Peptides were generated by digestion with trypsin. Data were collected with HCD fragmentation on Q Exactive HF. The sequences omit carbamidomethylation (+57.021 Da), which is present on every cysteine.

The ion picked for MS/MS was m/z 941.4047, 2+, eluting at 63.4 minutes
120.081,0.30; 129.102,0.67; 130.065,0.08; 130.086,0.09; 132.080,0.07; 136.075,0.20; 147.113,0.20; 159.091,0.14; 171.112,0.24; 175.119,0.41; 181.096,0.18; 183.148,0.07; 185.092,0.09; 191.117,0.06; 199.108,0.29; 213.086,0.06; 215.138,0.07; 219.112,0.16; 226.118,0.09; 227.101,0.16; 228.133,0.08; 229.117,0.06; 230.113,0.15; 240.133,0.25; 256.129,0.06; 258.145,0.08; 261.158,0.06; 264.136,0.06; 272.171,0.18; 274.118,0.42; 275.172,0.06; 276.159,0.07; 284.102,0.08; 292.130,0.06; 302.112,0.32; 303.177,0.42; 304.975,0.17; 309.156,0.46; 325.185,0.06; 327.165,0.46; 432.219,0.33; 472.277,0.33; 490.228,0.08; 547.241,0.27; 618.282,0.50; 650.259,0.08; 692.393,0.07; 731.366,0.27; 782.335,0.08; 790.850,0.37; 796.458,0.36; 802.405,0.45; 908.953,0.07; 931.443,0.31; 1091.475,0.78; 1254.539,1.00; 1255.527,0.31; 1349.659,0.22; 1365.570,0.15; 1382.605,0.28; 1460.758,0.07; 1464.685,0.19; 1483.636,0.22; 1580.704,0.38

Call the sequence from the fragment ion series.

With m/z 941.4047 and charge 2+, the precursor has a neutral mass of 1880.795 Da.

y ladder as read from the C-terminus, with water plus a proton (19.018) as the base:
y1 175.119: +156.101 = R
y2 303.177: +128.058 = Q
y3 432.219: +129.042 = E
y4 547.241: +115.022 = D
y5 618.282: +71.041 = A
y6 731.366: +113.084 = L/I
y7 802.405: +71.039 = A
y8 931.443: +129.038 = E
y9 1091.475: +160.032 = C(+57.02)
y10 1254.539: +163.064 = Y
y11 1382.605: +128.066 = Q
y12 1483.636: +101.031 = T
y13 1580.704: +97.068 = P
From: last y ion; to: whole peptide (MH+); difference: 301.10 = maybe D + W; order not shown

Partial sequence: (301.10 Da)PTQYCEALADEQR. Any L could be I.

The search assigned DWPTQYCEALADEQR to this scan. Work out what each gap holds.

DW weighs 301.106, for the gap of 301.10.
Total: 1880.800 Da calculated, 1880.795 Da from the precursor.

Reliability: 99%
Peak assignments: 1254.539 (y10); 1091.475 (y9); 618.282 (y5); 309.156 (internal PTQ-H2O); 327.165 (internal PTQ); 802.405 (y7); 274.118 (a2); 303.177 (y2); 175.119 (y1); 1580.704 (y13); 790.850 (y13^2); 432.219 (y3); 302.112 (b2); 931.443 (y8); 199.108 (internal PT); 1382.605 (y11); 731.366 (y6); 547.241 (y4); 171.112 (internal PT-CO); 1483.636 (y12); 136.075 (imm Y); 181.096 (internal PT-H2O); 1365.570 (y11-NH3); 230.113 (internal TQ); 159.091 (imm W); 284.102 (b2-H2O); 782.335 (y13-NH3^2); 490.228 (internal PTQY); 650.259 (internal PTQYC); 264.136 (internal QY-CO); 292.130 (internal QY)